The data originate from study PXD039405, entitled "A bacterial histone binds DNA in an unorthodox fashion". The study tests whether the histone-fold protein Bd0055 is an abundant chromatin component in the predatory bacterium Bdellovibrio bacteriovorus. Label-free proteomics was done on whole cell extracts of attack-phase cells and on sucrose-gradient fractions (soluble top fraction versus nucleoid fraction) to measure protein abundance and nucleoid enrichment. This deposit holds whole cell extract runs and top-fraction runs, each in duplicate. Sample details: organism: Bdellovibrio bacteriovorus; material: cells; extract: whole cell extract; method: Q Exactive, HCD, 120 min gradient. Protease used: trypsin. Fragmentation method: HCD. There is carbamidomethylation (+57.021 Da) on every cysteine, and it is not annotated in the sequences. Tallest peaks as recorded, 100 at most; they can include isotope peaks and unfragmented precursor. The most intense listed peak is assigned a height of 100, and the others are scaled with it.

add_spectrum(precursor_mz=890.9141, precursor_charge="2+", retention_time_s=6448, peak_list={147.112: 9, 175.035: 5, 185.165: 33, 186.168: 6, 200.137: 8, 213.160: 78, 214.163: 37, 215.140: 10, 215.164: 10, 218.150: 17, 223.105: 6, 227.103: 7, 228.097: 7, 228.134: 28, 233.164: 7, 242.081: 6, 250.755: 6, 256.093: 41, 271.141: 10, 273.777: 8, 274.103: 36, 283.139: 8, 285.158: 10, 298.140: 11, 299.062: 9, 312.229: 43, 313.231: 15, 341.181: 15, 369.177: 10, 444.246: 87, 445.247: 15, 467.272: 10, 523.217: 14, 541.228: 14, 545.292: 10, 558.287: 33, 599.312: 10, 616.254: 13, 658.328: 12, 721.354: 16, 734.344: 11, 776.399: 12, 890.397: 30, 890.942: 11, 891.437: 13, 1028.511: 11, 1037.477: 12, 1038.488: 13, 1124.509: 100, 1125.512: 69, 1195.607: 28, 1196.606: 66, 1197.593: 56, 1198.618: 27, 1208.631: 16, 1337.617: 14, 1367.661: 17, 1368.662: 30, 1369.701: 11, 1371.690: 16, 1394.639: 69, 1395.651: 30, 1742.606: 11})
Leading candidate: DGTIGNVSFDETTPEAK
Probability correct: 0.99
PTMs: none | Theoretical neutral mass: 1779.8163 Da | Precursor mass error: -1.5 ppm | Bonds covered: 9 of 16 | Protein: Uncharacterized protein (Bd2383, Q6MKK5) | Protein's organism: Bdellovibrio bacteriovorus | Precursor neutral mass: 1779.814 Da | Residues whose order the peaks leave open: D1-T3, N6-V7, F9-T12, P14-E15
What each peak is: 147.11 (y_1), 218.15 (y_2), 256.09 (b_3-H2O), 271.14 (int. GNV), 274.10 (b_3), 285.16 (int. IGN), 298.14 (int. PEA), 369.18 (b_4-H2O), 444.25 (y_4), 445.25 (y_4 isotope), 541.23 (b_6-NH3), 545.29 (y_5), 1037.48 (y_9), 1038.49 (y_9 isotope), 1124.51 (y_10), 1125.51 (y_10 isotope), 1337.62 (y_12), 1394.64 (y_13), 1395.65 (y_13 isotope)